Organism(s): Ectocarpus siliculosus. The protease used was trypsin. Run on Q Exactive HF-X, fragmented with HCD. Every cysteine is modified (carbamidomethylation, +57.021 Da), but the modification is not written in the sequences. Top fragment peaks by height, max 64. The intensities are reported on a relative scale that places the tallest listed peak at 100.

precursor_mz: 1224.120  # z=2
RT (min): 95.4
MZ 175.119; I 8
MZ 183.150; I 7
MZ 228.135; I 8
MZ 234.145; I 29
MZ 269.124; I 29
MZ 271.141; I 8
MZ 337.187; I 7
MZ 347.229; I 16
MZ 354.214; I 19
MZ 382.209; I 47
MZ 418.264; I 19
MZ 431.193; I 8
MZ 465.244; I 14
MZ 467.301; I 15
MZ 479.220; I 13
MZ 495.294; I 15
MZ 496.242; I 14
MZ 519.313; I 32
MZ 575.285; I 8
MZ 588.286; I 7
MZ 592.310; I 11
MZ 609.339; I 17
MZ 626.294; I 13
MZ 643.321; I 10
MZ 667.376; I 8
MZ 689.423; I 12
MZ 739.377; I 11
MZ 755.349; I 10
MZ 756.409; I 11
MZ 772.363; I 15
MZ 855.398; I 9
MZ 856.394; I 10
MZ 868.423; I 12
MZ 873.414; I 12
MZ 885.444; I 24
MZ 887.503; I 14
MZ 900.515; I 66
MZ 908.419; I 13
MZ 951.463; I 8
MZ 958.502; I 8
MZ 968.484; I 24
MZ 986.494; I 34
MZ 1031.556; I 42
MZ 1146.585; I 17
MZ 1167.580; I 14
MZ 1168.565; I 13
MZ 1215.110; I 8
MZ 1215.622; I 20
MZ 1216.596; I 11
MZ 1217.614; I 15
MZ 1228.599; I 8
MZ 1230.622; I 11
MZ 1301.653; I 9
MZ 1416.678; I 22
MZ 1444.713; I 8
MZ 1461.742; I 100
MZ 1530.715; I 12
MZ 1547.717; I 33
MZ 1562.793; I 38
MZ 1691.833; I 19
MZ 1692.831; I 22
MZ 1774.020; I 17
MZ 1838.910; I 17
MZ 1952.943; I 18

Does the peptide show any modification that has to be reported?
No.

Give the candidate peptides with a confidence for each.
LPGNLNFETPFADMPNGLTAISK
Confidence in the match: 99%

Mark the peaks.
  183.150 a2
  228.135 NL internal
  234.145 y2
  269.124 PGN internal
  347.229 y3
  354.214 a4
  382.209 b4
  418.264 y4
  431.193 PFAD internal
  467.301 a5
  495.294 b5
  519.313 y5
  592.310 b6-NH3
  609.339 b6
  643.321 PGNLNF internal
  689.423 y7
  739.377 b7-NH3
  756.409 b7
  868.423 b8-NH3
  885.444 b8
  900.515 y9
  958.502 a9
  968.484 b9-H2O
  986.494 b9
  1031.556 y10
  1146.585 y11
  1167.580 y22++
  1215.110 parent-H2O++
  1215.622 parent-H2O++ 13C
  1217.614 y12
  1230.622 b11
  1301.653 b12
  1416.678 b13
  1444.713 y14-NH3
  1461.742 y14
  1547.717 b14
  1562.793 y15
  1691.833 y16
  1692.831 y16 13C
  1838.910 y17
  1952.943 y18

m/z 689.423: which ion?
Identity of m/z 689.423: y7 - the last 7 residues (GLTAISK), charge 1+.

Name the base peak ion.
The ion y14 gives the peak at m/z 1461.742; it corresponds to the last 14 residues (PFADMPNGLTAISK), charge 1+.